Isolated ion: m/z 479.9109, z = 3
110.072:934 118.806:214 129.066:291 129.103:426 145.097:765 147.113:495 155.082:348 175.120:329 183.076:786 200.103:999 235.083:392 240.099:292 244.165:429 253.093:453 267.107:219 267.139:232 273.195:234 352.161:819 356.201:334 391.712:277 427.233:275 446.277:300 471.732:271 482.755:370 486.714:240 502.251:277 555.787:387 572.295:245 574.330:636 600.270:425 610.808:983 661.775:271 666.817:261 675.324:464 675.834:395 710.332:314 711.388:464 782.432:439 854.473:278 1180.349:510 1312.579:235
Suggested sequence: AQQEQAAHQASLR (confidence 0.99)
Mods: none
Intensity explained: 46%
Protein match: Transforming acidic coiled-coil-containing protein 2 (TACC2, O95359)
Taxon: Homo sapiens
Precursor neutral mass: 1436.711 Da
Order not shown by the fragments: A1-Q2, E4-Q5, A10-L12
Peak identities:
ion	m/z
b2	200.103
y11-H2O²⁺	610.808
imm H	110.072
b2-NH3	183.076
y5	574.330
y12-NH3²⁺	675.324
y6	711.388
y7	782.432
y10²⁺	555.787
y9-NH3²⁺	482.755
y6²⁺	356.201
y1	175.120
y4	446.277
y7²⁺	391.712
y8²⁺	427.233

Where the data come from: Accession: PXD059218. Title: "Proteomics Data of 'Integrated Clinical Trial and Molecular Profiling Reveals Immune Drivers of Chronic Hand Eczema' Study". Species: Homo sapiens. Sample conditions: material: skin. The peptides come from proteins digested with trypsin. Data were collected with HCD fragmentation on Orbitrap Exploris 480.